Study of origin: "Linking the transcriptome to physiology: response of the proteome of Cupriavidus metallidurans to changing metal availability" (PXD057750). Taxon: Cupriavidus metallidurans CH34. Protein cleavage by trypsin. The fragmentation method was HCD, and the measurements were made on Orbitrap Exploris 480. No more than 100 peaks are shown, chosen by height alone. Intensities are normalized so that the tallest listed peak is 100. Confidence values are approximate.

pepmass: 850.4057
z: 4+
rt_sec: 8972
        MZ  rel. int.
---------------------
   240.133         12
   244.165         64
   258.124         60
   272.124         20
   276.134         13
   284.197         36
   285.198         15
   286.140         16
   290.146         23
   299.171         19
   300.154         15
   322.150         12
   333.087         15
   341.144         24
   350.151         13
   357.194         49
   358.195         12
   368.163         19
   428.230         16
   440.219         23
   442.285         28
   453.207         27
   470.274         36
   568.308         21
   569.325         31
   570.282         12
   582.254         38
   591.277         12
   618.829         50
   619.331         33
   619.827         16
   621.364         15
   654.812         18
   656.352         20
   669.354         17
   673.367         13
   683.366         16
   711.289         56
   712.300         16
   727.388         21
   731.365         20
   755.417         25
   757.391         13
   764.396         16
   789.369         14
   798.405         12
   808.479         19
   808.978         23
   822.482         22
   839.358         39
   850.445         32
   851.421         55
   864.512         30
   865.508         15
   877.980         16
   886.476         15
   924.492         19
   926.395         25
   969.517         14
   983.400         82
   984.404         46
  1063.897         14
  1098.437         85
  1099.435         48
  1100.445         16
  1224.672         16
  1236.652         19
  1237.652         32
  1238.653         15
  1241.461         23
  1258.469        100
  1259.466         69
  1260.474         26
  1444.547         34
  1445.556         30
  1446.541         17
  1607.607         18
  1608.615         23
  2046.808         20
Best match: LVAWVADIAALTKPDQVYWC(+57.02)DGSQEEYDR
Confidence: 0.99
PTMs: carbamidomethylation on C20 | Theoretical neutral mass: 3397.5925 Da | Cleavages seen: 15 of 28 | From protein: Phosphoenolpyruvate carboxykinase [GTP] (pckG, Q1LHC7) | Residues: 23-51 | Protein's organism: Cupriavidus metallidurans
What each peak is: y10 = 1258.469 | y9 = 1098.437 | y8 = 983.400 | y10 isotope = 1259.466 | int AW = 258.124 | y5 = 711.289 | int VAW = 357.194 | y9 isotope = 1099.435 | y8 isotope = 984.404 | y6 = 839.358 | y4 = 582.254 | b3 = 284.197 | b4 = 470.274 | y11 = 1444.547 | y11 isotope = 1445.556 | a4 = 442.285 | y3 = 453.207 | y10 2nd isotope = 1260.474 | y7 = 926.395 | b7 = 755.417 | int PDQ = 341.144 | y12 isotope = 1608.615 | y2 = 290.146 | y10-NH3 = 1241.461 | y16 = 2046.808 | y12 = 1607.607 | y9 2nd isotope = 1100.445 | int VAD = 286.140 | int AWVA = 428.230 | int ADI = 300.154 | b3 isotope = 285.198 | int C(+57.02)DG = 333.087 | b18-NH3²⁺ = 969.517 | int YW = 350.151 | int VAW isotope = 358.195